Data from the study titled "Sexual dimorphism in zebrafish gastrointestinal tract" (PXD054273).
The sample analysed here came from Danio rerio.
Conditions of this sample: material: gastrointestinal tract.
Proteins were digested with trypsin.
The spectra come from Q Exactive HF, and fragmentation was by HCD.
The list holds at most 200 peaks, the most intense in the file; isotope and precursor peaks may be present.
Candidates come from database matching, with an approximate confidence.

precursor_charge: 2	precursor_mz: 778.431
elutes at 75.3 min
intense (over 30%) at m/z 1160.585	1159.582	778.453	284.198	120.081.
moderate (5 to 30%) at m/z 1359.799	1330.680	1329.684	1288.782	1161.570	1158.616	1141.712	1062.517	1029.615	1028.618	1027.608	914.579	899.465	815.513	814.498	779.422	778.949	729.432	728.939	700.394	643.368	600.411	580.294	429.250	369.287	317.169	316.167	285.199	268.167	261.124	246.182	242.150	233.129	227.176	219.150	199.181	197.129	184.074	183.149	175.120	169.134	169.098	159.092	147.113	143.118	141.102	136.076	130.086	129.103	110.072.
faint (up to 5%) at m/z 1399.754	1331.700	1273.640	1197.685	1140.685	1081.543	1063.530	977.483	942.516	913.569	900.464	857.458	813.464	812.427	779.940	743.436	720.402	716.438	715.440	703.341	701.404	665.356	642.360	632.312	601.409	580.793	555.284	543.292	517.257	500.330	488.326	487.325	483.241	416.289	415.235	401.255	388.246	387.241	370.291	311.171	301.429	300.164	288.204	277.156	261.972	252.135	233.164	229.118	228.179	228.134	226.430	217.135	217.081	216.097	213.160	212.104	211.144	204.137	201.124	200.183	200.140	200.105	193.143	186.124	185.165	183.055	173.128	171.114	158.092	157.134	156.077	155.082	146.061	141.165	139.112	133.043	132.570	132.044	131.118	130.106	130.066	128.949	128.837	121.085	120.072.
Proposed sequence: LIGIPYSFTFELR
How sure: 0.99
Alternative assignments: n/a
Chemical formula: C76H114N16O19
Bond coverage: 9 of 12
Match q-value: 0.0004
From protein: Carboxypeptidase O (cpo, B8JLQ9)
Location: 288-300
Organism: Danio rerio
Residues the ladder does not order: T9-E11
Fragment annotation:
y9: 1159.582
y9 13C: 1160.585
b3: 284.198
immonium F: 120.081
a2: 199.181
b2: 227.176
immonium Y: 136.076
y7: 899.465
y1: 175.120
y11: 1329.684
b3 13C: 285.199
y11 13C: 1330.680
y9++: 580.294
y8: 1062.517
y7 13C: 900.464
y2: 288.204
y5: 665.356
y9++ 13C: 580.793
b2 13C: 228.179
y6: 812.427
a2 13C: 200.183
immonium F 13C: 121.085
y1-NH3: 158.092
Probably mixed in: VPAFLNVVDIAGLVK, charge 2, m/z 777.97; its peaks: y1 147.113, b2 197.129, y2 246.182, b3 268.167, b4 415.235, y4 416.289, y5 487.325, y6 600.411, b6 642.360, y7 715.440, y9 913.569